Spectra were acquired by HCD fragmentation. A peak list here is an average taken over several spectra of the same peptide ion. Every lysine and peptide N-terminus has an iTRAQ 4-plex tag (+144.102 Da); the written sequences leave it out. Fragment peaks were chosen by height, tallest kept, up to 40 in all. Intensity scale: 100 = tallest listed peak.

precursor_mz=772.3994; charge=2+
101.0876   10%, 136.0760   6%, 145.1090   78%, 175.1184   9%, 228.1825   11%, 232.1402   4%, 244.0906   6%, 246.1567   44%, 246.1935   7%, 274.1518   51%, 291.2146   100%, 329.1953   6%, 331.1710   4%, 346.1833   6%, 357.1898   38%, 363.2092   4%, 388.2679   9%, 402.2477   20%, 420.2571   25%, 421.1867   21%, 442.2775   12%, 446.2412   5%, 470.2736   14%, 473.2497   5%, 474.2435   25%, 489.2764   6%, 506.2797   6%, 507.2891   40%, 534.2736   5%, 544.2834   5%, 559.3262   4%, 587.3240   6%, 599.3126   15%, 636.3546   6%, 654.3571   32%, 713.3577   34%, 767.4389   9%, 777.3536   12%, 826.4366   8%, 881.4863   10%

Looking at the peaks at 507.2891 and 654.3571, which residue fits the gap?
Peak-to-peak difference 147.0680; matches phenylalanine (F), residue mass 147.0684.

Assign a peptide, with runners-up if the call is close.
EM[Oxidation]LENLFSEK - confident

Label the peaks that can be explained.
291.2146 y1; 420.2571 y2; 507.2891 y3; 654.3571 y4; 767.4389 y5; 881.4863 y6; 274.1518 b1; 421.1867 b2; 534.2736 b3; 777.3536 b5; 402.2477 y2-18; 489.2764 y3-18; 636.3546 y4-18; 357.1898 b2-64; 470.2736 b3-64; 599.3126 b4-64; 713.3577 b5-64; 826.4366 b6-64; 246.1567 a1; 506.2797 a3; 244.0906 internal EN; 145.1090 intact tag

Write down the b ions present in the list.
b1, b2, b3 and b5.

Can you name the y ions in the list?
y1, y2, y3, y4, y5 and y6.